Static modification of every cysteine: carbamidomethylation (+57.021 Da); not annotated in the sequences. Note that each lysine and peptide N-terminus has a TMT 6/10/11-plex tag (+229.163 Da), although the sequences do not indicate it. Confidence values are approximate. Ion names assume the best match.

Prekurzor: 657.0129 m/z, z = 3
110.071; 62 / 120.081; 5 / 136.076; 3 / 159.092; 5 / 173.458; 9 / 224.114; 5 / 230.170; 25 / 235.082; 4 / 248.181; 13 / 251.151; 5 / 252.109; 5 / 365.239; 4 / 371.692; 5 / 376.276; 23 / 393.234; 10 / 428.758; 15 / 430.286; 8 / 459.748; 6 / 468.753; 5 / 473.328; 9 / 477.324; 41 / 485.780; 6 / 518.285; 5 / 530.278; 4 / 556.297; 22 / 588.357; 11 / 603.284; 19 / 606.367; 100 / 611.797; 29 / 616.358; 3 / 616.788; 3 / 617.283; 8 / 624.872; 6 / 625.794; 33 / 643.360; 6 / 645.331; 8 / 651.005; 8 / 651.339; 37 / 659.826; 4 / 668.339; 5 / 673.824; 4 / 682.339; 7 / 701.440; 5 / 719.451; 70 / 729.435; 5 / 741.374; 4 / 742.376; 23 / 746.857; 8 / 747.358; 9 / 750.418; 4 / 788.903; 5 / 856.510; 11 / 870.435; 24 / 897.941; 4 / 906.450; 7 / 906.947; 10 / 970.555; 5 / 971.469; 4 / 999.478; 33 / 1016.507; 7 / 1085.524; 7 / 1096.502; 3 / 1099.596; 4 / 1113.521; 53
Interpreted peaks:
* 110.071 = immonium H
* 136.076 = immonium Y
* 159.092 = immonium W
* 224.114 = internal-NH-CO
* 230.170 = tag ion
* 251.151 = internal-HL
* 252.109 = internal-NH
* 365.239 = a_1
* 376.276 = y_1
* 393.234 = b_1
* 428.758 = y_5(2+)
* 477.324 = y_2
* 485.780 = y_6(2+)
* 556.297 = b_2
* 588.357 = y_3-H2O
* 606.367 = y_3
* 616.788 = b_7-H2O(2+)
* 617.283 = b_7-NH3(2+)
* 625.794 = b_7(2+)
* 651.005 = parent-H2O(3+)
* 651.339 = parent-NH3(3+)
* 673.824 = b_8-NH3(2+)
* 682.339 = b_8(2+)
* 701.440 = y_4-H2O
* 719.451 = y_4
* 742.376 = b_3
* 746.857 = b_9(2+)
* 747.358 = b_9(2+) 13C
* 788.903 = y_10(2+)
* 856.510 = y_5
* 870.435 = b_4
* 970.555 = y_6
* 999.478 = b_5
* 1085.524 = a_6
* 1096.502 = b_6-NH3
* 1099.596 = y_7
* 1113.521 = b_6
Interpretation: YYWQENHLETK
Reliability: near certain, 99%
PTMs: only the fixed ones | Formula: C86[13C]8H135N19[15N]2O25 | Precursor mass error: +1.1 ppm | Explained intensity: 78% | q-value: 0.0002 | Protein match: Dynein axonemal heavy chain 7 (DNAH7, Q8WXX0) | Position in protein: 1272-1282 | Taxon: Homo sapiens | Precursor neutral mass: 1968.017 Da | Stretches of unproven order: none

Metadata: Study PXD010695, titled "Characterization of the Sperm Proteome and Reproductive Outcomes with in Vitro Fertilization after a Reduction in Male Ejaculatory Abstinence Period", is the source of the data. Species of origin: Homo sapiens. Experimental condition: material: sperm from semen; clinical group: normal. Digested with trypsin. Instrument = Orbitrap Fusion; fragmentation = HCD.